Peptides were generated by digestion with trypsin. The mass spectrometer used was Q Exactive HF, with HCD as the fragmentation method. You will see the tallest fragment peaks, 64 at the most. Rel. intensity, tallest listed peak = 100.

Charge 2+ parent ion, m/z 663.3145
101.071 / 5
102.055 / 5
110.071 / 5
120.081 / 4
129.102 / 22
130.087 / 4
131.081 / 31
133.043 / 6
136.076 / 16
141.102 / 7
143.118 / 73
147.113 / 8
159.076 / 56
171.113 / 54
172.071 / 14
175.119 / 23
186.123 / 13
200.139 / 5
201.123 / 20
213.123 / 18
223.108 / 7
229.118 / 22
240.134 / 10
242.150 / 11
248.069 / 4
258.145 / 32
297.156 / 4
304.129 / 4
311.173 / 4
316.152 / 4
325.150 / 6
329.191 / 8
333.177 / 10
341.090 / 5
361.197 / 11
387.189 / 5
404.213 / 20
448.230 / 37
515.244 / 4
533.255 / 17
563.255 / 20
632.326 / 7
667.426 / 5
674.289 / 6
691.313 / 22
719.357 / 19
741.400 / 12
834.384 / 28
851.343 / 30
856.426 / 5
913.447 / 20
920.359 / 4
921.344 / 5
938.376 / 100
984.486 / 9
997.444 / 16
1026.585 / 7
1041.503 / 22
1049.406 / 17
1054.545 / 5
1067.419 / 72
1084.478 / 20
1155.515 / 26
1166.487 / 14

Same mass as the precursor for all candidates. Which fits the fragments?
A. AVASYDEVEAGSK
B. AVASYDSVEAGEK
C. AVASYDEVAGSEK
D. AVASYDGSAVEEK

B = AVASYDSVEAGEK. b and y ions matched: 8 for A, 12 for B, 8 for C and 8 for D.

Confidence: 0.99
Fragment annotation:
143.12	a2
171.11	b2
258.15	y2-H2O
834.38	y8
1155.52	y11
129.10	y1-H2O
1084.48	y10
404.21	y4
719.36	y7
533.26	y5
997.44	y9
136.08	imm. Y
242.15	b3
333.18	y3
147.11	y1
632.33	y6
387.19	y4-NH3
102.06	imm. E
316.15	y3-NH3
130.09	y1-NH3
515.24	y5-H2O
311.17	b4-H2O
Looks chimeric with: SAVESC[Carbamidomethyl]QDSWR, charge 2, m/z 662.78; its peaks: b2 159.08, y1 175.12, y2 361.20, y3 448.23, y4 563.26, y5 691.31, y6 851.34, y7 938.38, y8 1067.42, y9 1166.49